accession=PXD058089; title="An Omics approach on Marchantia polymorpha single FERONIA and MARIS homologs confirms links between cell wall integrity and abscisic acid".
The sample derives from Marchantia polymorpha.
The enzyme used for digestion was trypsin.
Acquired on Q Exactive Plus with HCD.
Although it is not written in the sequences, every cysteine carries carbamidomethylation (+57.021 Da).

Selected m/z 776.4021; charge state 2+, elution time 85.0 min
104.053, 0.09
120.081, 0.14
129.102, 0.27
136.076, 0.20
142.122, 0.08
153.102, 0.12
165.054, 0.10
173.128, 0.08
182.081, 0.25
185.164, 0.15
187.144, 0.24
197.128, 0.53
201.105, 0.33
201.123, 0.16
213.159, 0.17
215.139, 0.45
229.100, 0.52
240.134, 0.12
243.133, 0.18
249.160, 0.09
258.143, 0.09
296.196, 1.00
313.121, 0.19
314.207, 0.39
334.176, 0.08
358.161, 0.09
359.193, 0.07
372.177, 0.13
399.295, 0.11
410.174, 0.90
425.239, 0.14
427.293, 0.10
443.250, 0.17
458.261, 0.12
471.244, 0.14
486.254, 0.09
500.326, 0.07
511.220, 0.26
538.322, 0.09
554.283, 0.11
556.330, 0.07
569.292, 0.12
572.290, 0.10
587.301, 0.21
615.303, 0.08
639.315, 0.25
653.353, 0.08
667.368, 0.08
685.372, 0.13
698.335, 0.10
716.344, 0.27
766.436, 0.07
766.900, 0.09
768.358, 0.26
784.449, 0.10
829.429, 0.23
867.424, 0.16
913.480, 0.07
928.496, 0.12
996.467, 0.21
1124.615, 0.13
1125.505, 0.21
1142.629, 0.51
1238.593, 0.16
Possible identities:
- ITVLEEVEKTPMY, secure, 99%
PTMs: none
Chemical formula: C70H114N14O23S
Calculated mass: 1550.7902 Da
Matched intensity: 79%
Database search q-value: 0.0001
Order not fixed by the main ion series: I1-T2
Marked peaks:
mz,ion
104.053,imm. M
136.076,imm. Y
173.128,int(TV-CO)
182.081,y1
185.164,int(VL-CO)
187.144,a2
197.128,b2-H2O
201.105,int(PM-CO)
201.123,int(TV)
213.159,int(VL)
215.139,b2
229.100,int(PM)
240.134,int(EK-H2O)
243.133,int(LE)
258.143,int(EK)
296.196,b3-H2O
313.121,y2
314.207,b3
358.161,int(EEV)
359.193,int(EKT)
372.177,int(LEE)
399.295,a4
410.174,y3
427.293,b4
443.250,int(TVLE)
458.261,int(VEKT)
471.244,int(VLEE)
486.254,int(EVEK)
511.220,y4
538.322,b5-H2O
556.330,b5
639.315,y5
667.368,b6-H2O
685.372,b6
766.436,b7-H2O
768.358,y6
784.449,b7
867.424,y7
913.480,b8
996.467,y8
1124.615,b10-H2O
1125.505,y9
1142.629,b10
1238.593,y10